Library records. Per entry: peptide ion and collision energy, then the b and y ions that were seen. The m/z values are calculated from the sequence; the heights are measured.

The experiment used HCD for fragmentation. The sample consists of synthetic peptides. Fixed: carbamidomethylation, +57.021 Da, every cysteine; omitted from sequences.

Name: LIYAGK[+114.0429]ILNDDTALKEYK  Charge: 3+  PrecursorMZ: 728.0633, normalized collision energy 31
147.1128 10 y1
227.1754 69 b2
310.1761 35 y2
376.2211 1 y6 2+
390.2387 17 b3
426.7449 6 y7 2+
439.2187 16 y3
461.2758 5 b4
541.7719 3 y9 2+
567.3137 22 y4
598.7933 9 y10 2+
655.3353 10 y11 2+
680.3978 14 y5
711.8774 13 y12 2+
716.3776 1 b12 2+
751.4349 12 y6
760.4352 18 b6
832.9464 10 y13 2+
852.4825 21 y7
861.4570 63 y14 2+
873.5193 3 b7
896.9756 50 y15 2+
937.0069 2 b16 2+
967.5095 15 y8
978.5073 100 y16 2+
1035.0493 8 y17 2+
1082.5364 15 y9
1196.5793 27 y10
1309.6635 31 y11
1422.7474 19 y12

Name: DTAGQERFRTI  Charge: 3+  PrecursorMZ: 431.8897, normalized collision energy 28
217.0819 6 b2
346.7137 2 y5 2+
475.2643 2 y7 2+
503.7751 46 y8 2+
536.3191 1 y4
539.2936 100 y9 2+
589.8174 6 y10 2+

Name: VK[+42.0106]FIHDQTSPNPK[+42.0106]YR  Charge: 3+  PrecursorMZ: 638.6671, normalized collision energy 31
175.1190 5 y1
270.1812 28 b2
303.1739 18 y4 2+
338.1823 7 y2
360.1954 2 y5 2+
391.7134 5 b6 2+
408.7218 30 y6 2+
417.2496 9 b3
452.2378 2 y7 2+
455.7427 11 b7 2+
506.2665 7 b8 2+
508.2878 5 y3
549.7825 2 b9 2+
605.3406 94 y4
667.3926 6 b5
692.8339 18 y11 2+
719.3835 22 y5
749.3759 4 y12 2+
782.4196 10 b6
816.4363 100 y6
822.9101 15 y13 2+
903.4683 21 y7
907.9628 18 y14 2+
910.4781 13 b7
1004.5160 13 y8
1011.5258 8 b8
1098.5579 12 b9
1132.5746 7 y9
1247.6014 10 y10
1309.6536 2 b11
1384.6604 2 y11

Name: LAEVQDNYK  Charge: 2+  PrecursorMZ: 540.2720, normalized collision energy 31
147.1128 18 y1
185.1284 77 b2
310.1761 10 y2
314.1711 34 b3
334.1559 4 y5 2+
383.6901 3 y6 2+
413.2395 5 b4
424.2191 15 y3
483.7300 5 y8 2+
539.2460 28 y4
667.3046 50 y5
766.3730 58 y6
895.4156 100 y7
966.4527 63 y8

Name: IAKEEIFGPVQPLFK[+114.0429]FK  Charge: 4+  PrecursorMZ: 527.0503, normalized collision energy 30
147.1128 4 y1
185.1284 6 b2
294.1812 11 y2
342.1974 4 y4 2+
416.2342 2 b7 2+
444.7449 27 b8 2+
447.2658 35 y6 2+
493.2713 21 b9 2+
536.3191 18 y3
542.8055 11 b10 2+
571.3086 20 b5
606.8348 5 b11 2+
609.3557 7 y9 2+
637.8664 6 y10 2+
683.3875 60 y4
684.3926 48 b6
711.4006 4 y11 2+
711.9032 2 b13 2+
796.4716 12 y5
831.4611 11 b7
832.4639 4 y13 2+
888.4825 31 b8
893.5244 100 y6
1021.5829 3 y7
1084.6038 6 b10

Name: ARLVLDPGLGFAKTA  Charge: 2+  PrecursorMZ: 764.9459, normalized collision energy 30
191.1026 4 y2
228.1455 2 b2
319.1976 13 y3
390.2347 5 y4
411.7452 1 b8 2+
440.2980 3 b4
468.2873 3 b9 2+
496.7980 9 b10 2+
537.3031 1 y5
553.3820 6 b5
570.3322 3 b11 2+
594.3246 4 y6
605.8508 2 b12 2+
668.4090 100 b6
669.8983 2 b13 2+
720.4221 26 b14 2+
729.4274 2 y14 2+
764.4301 6 y8
765.4617 72 b7
822.4832 6 b8
861.4828 37 y9
935.5673 8 b9
976.5098 1 y10
992.5887 14 b10
1139.6571 11 b11
1210.6942 24 b12
1338.7892 2 b13

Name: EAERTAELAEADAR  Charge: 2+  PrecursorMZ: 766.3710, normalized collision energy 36
175.1190 11 y1
201.0870 5 b2
246.1561 100 y2
361.1830 2 y3
432.2201 7 y4
486.2307 5 b4
561.2627 3 y5
587.2784 1 b5
601.8098 7 y11 2+
632.2998 6 y6
658.3155 2 b6
701.8497 9 y13 2+
745.3839 9 y7
787.3581 8 b7
874.4265 5 y8
900.4421 4 b8
945.4636 7 y9
971.4792 5 b9
1046.5112 9 y10
1100.5219 8 b10
1171.5590 2 b11
1286.5859 36 b12
1357.6230 1 b13

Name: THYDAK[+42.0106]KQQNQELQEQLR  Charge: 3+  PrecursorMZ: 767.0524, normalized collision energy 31
175.1190 8 y1
239.1139 100 b2
288.2030 5 y2
402.1772 29 b3
416.2616 14 y3
517.2042 5 b4
545.3042 18 y4
588.2413 5 b5
673.3628 30 y5
758.3468 29 b6
771.4052 20 y12 2+
786.4468 43 y6
856.4579 6 y13 2+
891.9765 29 y14 2+
915.4894 33 y7
949.4899 27 y15 2+
1031.0216 99 y16 2+
1043.5480 23 y8
1157.5909 23 y9
1285.6495 18 y10
1413.7081 20 y11

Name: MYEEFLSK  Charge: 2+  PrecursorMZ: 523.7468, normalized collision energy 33
147.1128 25 y1
234.1448 48 y2
295.1111 17 b2
347.2289 29 y3
424.1537 4 b3
458.2266 3 y7 2+
494.2973 29 y4
623.3399 34 y5
752.3825 100 y6
915.4458 78 y7

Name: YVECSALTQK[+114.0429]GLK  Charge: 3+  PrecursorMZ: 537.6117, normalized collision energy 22
147.1128 9 y1
263.1390 29 b2
317.2183 8 y3
392.1816 5 b3
394.7349 7 y6 2+
451.2769 3 y7 2+
559.3562 7 y4
610.3268 16 y10 2+
674.8481 100 y11 2+
687.4148 11 y5
710.2814 7 b6
724.3823 22 y12 2+
788.4625 22 y6
823.3655 6 b7
1059.6157 6 y9